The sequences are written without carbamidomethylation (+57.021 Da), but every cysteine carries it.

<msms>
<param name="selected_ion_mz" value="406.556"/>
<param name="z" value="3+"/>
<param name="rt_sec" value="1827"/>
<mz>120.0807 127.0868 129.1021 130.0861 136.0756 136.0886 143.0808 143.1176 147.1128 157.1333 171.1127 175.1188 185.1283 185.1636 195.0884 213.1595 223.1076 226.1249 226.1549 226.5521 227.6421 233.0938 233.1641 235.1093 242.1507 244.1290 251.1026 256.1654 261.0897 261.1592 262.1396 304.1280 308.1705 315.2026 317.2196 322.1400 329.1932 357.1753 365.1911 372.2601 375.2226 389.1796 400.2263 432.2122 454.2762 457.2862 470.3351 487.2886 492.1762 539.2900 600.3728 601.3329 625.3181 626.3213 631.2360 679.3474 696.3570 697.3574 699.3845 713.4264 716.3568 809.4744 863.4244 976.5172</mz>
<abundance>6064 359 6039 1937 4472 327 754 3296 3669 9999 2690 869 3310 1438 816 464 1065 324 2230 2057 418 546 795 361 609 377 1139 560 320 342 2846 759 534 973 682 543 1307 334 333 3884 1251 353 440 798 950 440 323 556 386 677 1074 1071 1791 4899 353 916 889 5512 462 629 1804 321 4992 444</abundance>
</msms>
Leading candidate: VAAIFDNDPKK
Confidence: 0.99
Modified residues: none | Formula: C55H88N14O17 | Theoretical neutral mass: 1216.6452 Da | Backbone bonds with an ion: 8 of 10 | Measured neutral mass: 1216.646 Da | Order not fixed by the main ion series: V1-A2, P9-K10
Peak assignments: 147.1128: y1; 372.2601: y3; 487.2886: y4; 601.3329: y5; 716.3568: y6; 863.4244: y7; 432.2122: y7 2+; 976.5172: y8; 171.1127: b2; 242.1507: b3; 129.1021: y1-H2O; 130.0861: y1-NH3; 143.1176: a2; 256.1654: int(AAI); 492.1762: int(FDND); 120.0807: F immonium

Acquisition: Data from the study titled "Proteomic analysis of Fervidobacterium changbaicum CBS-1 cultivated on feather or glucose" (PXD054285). The biological material was derived from Fervidobacterium changbaicum. Sample conditions: strain: CBS-1; genome: CP026721. Proteins were cut into peptides with trypsin. Instrument for these spectra: Orbitrap Exploris 480.